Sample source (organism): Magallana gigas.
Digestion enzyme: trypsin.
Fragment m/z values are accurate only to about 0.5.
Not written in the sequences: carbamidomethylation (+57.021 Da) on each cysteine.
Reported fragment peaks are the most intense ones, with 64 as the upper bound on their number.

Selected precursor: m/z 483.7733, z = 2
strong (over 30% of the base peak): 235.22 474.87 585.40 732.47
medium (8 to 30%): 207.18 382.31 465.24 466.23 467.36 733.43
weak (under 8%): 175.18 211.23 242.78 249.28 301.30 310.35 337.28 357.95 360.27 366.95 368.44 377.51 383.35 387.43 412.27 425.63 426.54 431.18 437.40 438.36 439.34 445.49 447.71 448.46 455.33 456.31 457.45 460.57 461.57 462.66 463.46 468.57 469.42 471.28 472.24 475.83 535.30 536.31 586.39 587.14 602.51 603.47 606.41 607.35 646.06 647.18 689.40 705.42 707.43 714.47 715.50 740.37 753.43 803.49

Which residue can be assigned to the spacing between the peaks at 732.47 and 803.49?
Observed difference: 71.02. Matching residue: alanine (A). Residue mass: 71.04.

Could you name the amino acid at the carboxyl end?
Arginine, i.e. R.

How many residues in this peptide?
It contains 8 residues.

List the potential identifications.
YAFTPLVR
Posterior probability: 0.99
Could also be: n/a

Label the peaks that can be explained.
  175.18 y1 +R
  585.40 y5
  732.47 y6 +F
  803.49 y7 +A
  235.22 b2 +YA
  382.31 b3 +F
  714.47 y6-H2O
  715.50 y6-NH3
  465.24 b4-H2O
  207.18 a2
  474.87 precursor-H2O^2
  383.35 b3 isotope
  586.39 y5 isotope
  733.43 y6 isotope

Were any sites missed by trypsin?
Count: 0.

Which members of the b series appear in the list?
b2 and b3.